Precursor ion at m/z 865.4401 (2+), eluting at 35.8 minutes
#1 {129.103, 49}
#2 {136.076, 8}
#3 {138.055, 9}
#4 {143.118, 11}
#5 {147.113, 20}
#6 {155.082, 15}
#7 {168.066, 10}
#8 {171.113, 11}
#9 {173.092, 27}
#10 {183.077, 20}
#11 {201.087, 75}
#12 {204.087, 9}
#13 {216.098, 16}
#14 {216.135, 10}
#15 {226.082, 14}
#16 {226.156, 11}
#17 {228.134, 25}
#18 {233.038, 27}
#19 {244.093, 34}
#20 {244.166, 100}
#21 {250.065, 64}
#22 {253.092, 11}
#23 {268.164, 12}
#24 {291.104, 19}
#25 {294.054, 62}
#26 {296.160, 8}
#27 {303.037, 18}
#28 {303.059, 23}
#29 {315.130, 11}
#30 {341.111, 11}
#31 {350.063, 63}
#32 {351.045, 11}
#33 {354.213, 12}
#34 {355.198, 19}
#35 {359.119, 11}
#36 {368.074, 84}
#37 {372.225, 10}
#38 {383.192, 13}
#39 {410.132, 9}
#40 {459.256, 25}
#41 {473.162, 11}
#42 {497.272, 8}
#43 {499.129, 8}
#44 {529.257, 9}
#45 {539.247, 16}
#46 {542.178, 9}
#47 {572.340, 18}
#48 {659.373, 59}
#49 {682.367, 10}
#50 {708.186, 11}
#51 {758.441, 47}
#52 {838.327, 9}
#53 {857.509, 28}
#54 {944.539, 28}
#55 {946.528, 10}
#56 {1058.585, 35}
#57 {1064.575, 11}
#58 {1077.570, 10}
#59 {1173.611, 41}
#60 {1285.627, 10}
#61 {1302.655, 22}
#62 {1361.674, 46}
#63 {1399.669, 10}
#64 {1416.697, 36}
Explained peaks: 129.103 [y1-H2O] | 147.113 [y1] | 173.092 [a2] | 183.077 [b2-H2O] | 201.087 [b2] | 216.098 [SQ internal] | 226.082 [NE-H2O internal] | 226.156 [y2-H2O] | 228.134 [IN internal] | 244.093 [NE internal] | 244.166 [y2] | 296.160 [b3-H2O] | 341.111 [NED-H2O internal] | 354.213 [y3-H2O] | 355.198 [y3-NH3] | 359.119 [NED internal] | 372.225 [y3] | 459.256 [y4] | 473.162 [NEDN internal] | 539.247 [b5-H2O] | 572.340 [y5] | 659.373 [y6] | 758.441 [y7] | 857.509 [y8] | 944.539 [y9] | 1058.585 [y10] | 1173.611 [y11] | 1285.627 [y12-NH3] | 1302.655 [y12] | 1399.669 [y13-NH3] | 1416.697 [y13]
Best hit: EAINEDNSVVSLSQPK [99%]
Elemental formula: C72H120N20O29 | Calculated mass: 1728.8530 Da | Error: +7.3 ppm | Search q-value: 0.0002 | Protein match: Transitional endoplasmic reticulum ATPase (VCP, P55072) | Protein positions: 30-45 | Specificity: one end was not made by the enzyme

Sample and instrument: The sample was prepared from Homo sapiens. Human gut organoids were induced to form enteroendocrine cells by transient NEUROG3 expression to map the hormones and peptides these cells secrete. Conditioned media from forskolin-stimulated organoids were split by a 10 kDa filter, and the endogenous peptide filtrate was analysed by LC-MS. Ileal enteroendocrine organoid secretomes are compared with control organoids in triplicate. Conditions of this sample: material: organoid conditioned medium; treatment: forskolin; dose: 10 µM; time: 24 h secretion after 5 days differentiation; extract: 10 kDa filtrate, endogenous peptides. Protease for the digest: trypsin. Instrument: Q Exactive HF (fragmentation by HCD).